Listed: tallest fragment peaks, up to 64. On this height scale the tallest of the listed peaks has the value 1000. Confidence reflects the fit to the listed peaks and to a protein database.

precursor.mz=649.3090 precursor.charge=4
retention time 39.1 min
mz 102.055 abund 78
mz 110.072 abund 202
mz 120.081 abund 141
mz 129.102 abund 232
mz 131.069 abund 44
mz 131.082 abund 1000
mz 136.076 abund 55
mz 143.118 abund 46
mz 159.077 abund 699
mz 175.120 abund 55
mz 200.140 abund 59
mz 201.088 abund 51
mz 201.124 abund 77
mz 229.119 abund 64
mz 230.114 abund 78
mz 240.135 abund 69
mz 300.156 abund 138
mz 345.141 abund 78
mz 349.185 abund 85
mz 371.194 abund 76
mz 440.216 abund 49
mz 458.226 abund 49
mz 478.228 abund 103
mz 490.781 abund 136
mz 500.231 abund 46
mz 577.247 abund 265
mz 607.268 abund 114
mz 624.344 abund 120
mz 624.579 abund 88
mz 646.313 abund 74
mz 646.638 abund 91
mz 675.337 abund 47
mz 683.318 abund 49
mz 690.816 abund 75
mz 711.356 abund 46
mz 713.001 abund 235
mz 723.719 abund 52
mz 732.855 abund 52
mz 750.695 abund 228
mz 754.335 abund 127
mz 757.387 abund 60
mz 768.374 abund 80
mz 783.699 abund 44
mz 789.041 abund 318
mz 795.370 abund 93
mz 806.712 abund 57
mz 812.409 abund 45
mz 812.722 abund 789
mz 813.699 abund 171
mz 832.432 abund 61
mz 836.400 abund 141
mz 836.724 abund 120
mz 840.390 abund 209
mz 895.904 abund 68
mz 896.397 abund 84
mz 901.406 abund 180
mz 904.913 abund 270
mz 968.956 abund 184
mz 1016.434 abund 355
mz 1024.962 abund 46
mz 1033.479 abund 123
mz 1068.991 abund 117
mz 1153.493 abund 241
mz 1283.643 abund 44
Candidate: SAADLAEKEGLENIHDFFEESSR
Estimated confidence: very high
Alternative assignments: none
Theoretical neutral mass: 2593.1932 Da; Share of listed intensity explained: 78%; Bonds covered: 18 of 22; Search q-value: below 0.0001; Protein match: Rubrerythrin (MMP1136, Q6LY55); Protein positions: 99-121; Organism: Methanococcus maripaludis; Observed mass: 2593.207 Da; Stretches of unproven order: G10-E12, N13-I14
Peak assignments: 102.055 is E immonium, 110.072 is H immonium, 120.081 is F immonium, 131.082 is a2, 159.077 is b2, 175.120 is y1, 201.088 is AE internal, 201.124 is DL-CO internal, 229.119 is DL internal, 230.114 is b3, 300.156 is ADL internal, 345.141 is b4, 349.185 is y3, 371.194 is AADL internal, 440.216 is b5-H2O, 458.226 is b5, 478.228 is y4, 577.247 is y9++, 607.268 is y5, 646.313 is y16+++, 690.816 is y11++, 713.001 is y18+++, 750.695 is y19+++, 754.335 is y6, 789.041 is y20+++, 812.722 is y21+++, 836.400 is y22+++, 840.390 is y14++, 895.904 is y15-H2O++, 896.397 is y15-NH3++, 901.406 is y7, 904.913 is y15++, 968.956 is y16++, 1016.434 is y8, 1024.962 is y17-NH3++, 1033.479 is y17++, 1068.991 is y18++, 1153.493 is y9

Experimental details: The study's record names Nitratidesulfovibrio vulgaris str. Hildenborough and Methanococcus maripaludis S2. Sample conditions: treatment: monoculture; material: whole cells; medium: CCMA medium, anaerobic, 37 °C; time: stationary phase. Digestion: trypsin. Fragment spectra were generated by HCD and measured on Orbitrap Exploris 480.